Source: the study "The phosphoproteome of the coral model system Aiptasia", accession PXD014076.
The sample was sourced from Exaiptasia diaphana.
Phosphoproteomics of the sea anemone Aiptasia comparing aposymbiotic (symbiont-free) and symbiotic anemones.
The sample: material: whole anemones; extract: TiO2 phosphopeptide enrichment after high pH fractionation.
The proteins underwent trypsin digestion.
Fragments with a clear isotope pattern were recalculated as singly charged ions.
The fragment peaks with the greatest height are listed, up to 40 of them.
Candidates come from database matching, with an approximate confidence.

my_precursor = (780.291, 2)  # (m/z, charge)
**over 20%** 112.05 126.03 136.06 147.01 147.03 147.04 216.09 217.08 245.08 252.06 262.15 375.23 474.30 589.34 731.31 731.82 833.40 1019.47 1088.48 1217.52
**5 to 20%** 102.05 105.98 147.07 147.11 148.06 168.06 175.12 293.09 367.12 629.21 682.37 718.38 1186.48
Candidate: DEES(ph)GEDEDVLSR, confident
Mods: phosphorylation on S4
Molecular formula: C57H91N16O33P
Share of listed intensity explained: 54%
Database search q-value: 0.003
Source protein: ODAD1 central coiled coil region domain-containing protein (A0A913Y2W1)
Residues: 505-517
Species: Exaiptasia diaphana
Neutral mass: 1558.567 Da
Ions assigned:
102.05	imm. E
175.12	y1
217.08	a2
245.08	b2
262.15	y2
375.23	y3
474.30	y4
589.34	y5
629.21	b6-98
718.38	y6
731.31	parent-98(2+)
833.40	y7
1019.47	y9
1088.48	y10-98
1186.48	y10
1217.52	y11-98